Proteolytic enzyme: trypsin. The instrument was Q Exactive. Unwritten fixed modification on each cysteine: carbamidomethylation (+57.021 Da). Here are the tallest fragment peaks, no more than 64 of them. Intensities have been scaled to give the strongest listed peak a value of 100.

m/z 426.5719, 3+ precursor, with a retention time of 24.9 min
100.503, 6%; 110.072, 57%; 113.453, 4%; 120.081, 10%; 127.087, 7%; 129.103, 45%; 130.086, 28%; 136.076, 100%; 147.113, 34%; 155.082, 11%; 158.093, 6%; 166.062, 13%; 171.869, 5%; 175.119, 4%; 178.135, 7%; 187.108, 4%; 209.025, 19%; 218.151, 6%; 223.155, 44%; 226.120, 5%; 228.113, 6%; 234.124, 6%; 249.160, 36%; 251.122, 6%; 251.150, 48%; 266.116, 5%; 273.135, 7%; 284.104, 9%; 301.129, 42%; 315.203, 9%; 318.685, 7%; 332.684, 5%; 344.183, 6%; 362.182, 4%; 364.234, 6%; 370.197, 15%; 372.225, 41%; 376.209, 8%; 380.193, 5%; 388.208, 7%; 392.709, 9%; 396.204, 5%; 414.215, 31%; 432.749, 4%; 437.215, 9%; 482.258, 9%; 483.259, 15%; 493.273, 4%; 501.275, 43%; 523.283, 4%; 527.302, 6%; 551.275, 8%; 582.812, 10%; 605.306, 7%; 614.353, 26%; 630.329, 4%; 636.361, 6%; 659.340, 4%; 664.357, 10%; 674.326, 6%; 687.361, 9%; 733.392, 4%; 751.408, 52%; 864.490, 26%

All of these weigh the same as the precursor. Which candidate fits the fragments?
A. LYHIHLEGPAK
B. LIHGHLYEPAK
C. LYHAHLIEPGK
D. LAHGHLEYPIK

A, sequence LYHIHLEGPAK. Series b and y, matched ions: 16 for A, 6 for B, 6 for C and 2 for D.

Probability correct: 0.98
Explained peaks: {"136.076": "imm(Y)", "110.072": "imm(H)", "751.408": "y7", "251.150": "internal HI", "129.103": "y1-H2O", "223.155": "internal HI-CO", "501.275": "y5", "301.129": "internal YH", "372.225": "y4", "249.160": "a2", "147.113": "y1", "414.215": "b3", "130.086": "y1-NH3", "614.353": "y6", "864.490": "y8", "483.259": "y5-H2O", "155.082": "internal GP", "582.812": "y10 2+", "664.357": "b5", "482.258": "b8 2+", "315.203": "y3", "437.215": "internal HLEG", "551.275": "internal YHIH", "376.209": "y7 2+", "273.135": "internal YH-CO", "127.087": "internal GP-CO", "388.208": "internal HIH", "218.151": "y2", "364.234": "internal IHL", "527.302": "b4", "636.361": "a5", "226.120": "internal GPA", "396.204": "b3-H2O", "380.193": "internal HLE", "332.684": "b5 2+", "362.182": "internal HLE-H2O", "432.749": "y8 2+", "733.392": "y7-H2O"}